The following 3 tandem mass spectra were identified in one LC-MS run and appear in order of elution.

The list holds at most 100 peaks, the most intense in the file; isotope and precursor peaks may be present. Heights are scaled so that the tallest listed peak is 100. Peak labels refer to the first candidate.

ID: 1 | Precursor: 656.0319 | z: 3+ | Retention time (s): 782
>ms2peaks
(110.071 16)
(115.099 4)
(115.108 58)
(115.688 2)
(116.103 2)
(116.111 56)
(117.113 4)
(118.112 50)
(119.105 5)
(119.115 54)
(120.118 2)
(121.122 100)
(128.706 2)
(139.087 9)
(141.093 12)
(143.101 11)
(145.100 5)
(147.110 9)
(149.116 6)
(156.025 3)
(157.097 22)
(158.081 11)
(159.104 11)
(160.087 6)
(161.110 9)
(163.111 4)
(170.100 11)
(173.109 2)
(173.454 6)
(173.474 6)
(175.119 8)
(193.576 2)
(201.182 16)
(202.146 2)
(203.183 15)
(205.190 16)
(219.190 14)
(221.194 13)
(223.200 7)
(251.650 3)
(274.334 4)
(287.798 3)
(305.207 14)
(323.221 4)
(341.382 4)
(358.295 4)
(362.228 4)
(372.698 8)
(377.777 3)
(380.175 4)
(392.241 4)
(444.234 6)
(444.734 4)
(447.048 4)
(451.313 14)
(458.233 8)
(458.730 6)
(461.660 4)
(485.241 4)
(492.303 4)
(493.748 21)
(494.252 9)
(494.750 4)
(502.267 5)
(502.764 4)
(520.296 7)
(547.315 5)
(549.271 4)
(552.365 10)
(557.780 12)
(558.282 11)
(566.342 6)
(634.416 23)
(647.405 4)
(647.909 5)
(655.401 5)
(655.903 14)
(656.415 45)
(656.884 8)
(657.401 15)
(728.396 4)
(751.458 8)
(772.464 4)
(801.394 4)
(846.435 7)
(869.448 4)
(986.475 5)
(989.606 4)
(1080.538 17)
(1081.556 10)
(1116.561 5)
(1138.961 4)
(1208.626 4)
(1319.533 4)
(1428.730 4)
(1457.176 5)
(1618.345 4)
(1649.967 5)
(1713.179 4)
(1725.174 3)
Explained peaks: imm H = 110.071, reporter = 115.108, reporter = 116.103, reporter = 116.111, reporter = 117.113, reporter = 118.112, reporter = 119.105, reporter = 119.115, reporter = 120.118, reporter = 121.122, b4++ = 372.698, b1 = 392.241, y1 = 451.313, b6++ = 458.233, b7-NH3++ = 485.241, a2 = 492.303, b7++ = 493.748, b7++ iso1 = 494.252, b7++ iso2 = 494.750, b2 = 520.296, b8-NH3++ = 549.271, y2 = 552.365, b8++ = 557.780, b8++ iso1 = 558.282, y4 = 751.458, b7 = 986.475
Proposed sequence: [iTRAQ8plex]-SQHSGNAQVAQTK[iTRAQ8plex] isolated at M+2
Reliability: confident
Competing matches: -

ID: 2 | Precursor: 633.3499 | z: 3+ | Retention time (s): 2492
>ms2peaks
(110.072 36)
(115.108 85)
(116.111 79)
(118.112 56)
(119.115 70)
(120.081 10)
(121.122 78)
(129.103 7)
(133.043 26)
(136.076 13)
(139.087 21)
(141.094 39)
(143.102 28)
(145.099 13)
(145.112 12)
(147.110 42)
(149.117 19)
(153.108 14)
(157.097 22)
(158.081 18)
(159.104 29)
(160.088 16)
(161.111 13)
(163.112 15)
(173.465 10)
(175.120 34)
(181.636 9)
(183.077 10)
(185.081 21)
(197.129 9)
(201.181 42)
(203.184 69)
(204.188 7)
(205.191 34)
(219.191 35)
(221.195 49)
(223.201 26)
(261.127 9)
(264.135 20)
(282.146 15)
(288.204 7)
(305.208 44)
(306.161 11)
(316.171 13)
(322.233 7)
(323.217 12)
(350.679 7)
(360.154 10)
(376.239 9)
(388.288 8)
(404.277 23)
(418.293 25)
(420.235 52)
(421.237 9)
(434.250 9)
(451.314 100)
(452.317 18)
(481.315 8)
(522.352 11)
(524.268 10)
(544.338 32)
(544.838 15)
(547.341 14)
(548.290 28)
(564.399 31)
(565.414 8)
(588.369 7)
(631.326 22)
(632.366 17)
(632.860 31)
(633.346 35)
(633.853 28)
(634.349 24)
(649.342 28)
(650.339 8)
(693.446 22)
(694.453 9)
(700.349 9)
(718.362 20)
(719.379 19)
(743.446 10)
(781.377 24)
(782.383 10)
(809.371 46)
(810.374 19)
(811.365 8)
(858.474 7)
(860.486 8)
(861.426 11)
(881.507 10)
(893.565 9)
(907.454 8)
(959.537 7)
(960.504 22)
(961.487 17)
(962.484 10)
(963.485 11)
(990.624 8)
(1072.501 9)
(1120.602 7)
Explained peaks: reporter = 115.108, reporter = 116.111, reporter = 118.112, reporter = 119.115, reporter = 121.122, imm C(cam) = 133.043, internal-PPS-H2O = 264.135, internal-PPS = 282.146, b1 = 420.235, b1 iso1 = 421.237, y1 = 451.314, y1 iso1 = 452.317, internal-PPSIE = 524.268, y7++ = 544.338, y7++ iso1 = 544.838, b2 = 548.290, y2 = 564.399, b3-H2O = 631.326, b3 = 649.342, y3 = 693.446, y3 iso1 = 694.453, a4 = 781.377, a4 iso1 = 782.383, b4 = 809.371, b4 iso1 = 810.374, y5 = 893.565, y6 = 990.624, b7-H2O = 1072.501
Proposed sequence: [iTRAQ8plex]-DQTC[Carbamidomethyl]PPSIELK[iTRAQ8plex] isolated at M+2
Reliability: confident
Competing matches: -

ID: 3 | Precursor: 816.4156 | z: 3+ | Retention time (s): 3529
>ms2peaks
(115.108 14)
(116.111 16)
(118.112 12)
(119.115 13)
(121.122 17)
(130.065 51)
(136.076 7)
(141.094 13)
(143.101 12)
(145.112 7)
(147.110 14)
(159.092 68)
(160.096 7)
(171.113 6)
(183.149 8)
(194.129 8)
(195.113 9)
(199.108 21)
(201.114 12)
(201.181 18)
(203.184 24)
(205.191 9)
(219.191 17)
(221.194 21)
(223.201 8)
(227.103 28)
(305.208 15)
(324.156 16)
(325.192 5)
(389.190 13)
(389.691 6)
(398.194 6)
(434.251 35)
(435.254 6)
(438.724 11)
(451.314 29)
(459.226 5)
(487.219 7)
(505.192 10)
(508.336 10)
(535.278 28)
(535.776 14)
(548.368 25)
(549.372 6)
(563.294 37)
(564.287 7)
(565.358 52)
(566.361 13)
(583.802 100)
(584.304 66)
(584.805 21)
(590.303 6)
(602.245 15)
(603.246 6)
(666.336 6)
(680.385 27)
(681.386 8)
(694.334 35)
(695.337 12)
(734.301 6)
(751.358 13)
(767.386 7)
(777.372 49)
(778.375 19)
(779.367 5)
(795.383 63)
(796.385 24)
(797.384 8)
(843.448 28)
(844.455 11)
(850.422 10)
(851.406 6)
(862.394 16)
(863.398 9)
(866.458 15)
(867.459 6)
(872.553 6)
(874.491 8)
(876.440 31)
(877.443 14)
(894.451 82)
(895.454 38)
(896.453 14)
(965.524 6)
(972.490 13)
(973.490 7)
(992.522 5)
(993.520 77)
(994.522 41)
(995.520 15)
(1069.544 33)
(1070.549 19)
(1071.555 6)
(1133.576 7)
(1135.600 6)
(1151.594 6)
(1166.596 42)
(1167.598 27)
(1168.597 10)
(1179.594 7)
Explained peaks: reporter = 115.108, reporter = 116.111, reporter = 118.112, reporter = 119.115, reporter = 121.122, imm Y = 136.076, imm W = 159.092, imm W iso1 = 160.096, internal-TP-CO = 171.113, internal-PP = 195.113, internal-TP = 199.108, internal-PE = 227.103, internal-PPE = 324.156, b1 = 434.251, b1 iso1 = 435.254, y1 = 451.314, internal-PPEY = 487.219, internal-PEYD = 505.192, y2 = 508.336, y7++ = 535.278, y7++ iso1 = 535.776, b2 = 563.294, y3 = 565.358, y3 iso1 = 566.361, y8++ = 583.802, y8++ iso1 = 584.304, y8++ iso2 = 584.805, internal-PPEYD = 602.245, internal-PPEYD iso1 = 603.246, a3 = 666.336, y4 = 680.385, y4 iso1 = 681.386, b3 = 694.334, b3 iso1 = 695.337, a4 = 767.386, b4-H2O = 777.372, b4-H2O iso1 = 778.375, b4 = 795.383, b4 iso1 = 796.385, b4 iso2 = 797.384, y5 = 843.448, y5 iso1 = 844.455, a5 = 866.458, a5 iso1 = 867.459, b5-H2O = 876.440, b5-H2O iso1 = 877.443, b5 = 894.451, b5 iso1 = 895.454, b5 iso2 = 896.453, a6 = 965.524, y6 = 972.490, y6 iso1 = 973.490, b6 = 993.520, b6 iso1 = 994.522, b6 iso2 = 995.520, y7 = 1069.544, y7 iso1 = 1070.549, y7 iso2 = 1071.555, a7 = 1151.594, y8 = 1166.596, y8 iso1 = 1167.598, y8 iso2 = 1168.597, b7 = 1179.594
Proposed sequence: [iTRAQ8plex]-EEMTVVWTPPEYDGGK[iTRAQ8plex] isolated at M+1
Reliability: confident
Competing matches: -

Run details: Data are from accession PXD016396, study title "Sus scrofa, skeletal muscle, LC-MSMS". Material from Sus scrofa domesticus was analysed. Experimental condition: run type: fraction series; strain: Duroc x Landrace x Large White crossbred; material: longissimus dorsi skeletal muscle; multiplexed diets: control (1.31% lysine), lysine deficiency (0.83% lysine), lysine rescue, pooled reference; fraction: 10. Proteins were subjected to digestion with trypsin. The peptide ions were fragmented by HCD; the mass spectrometer was Orbitrap Fusion.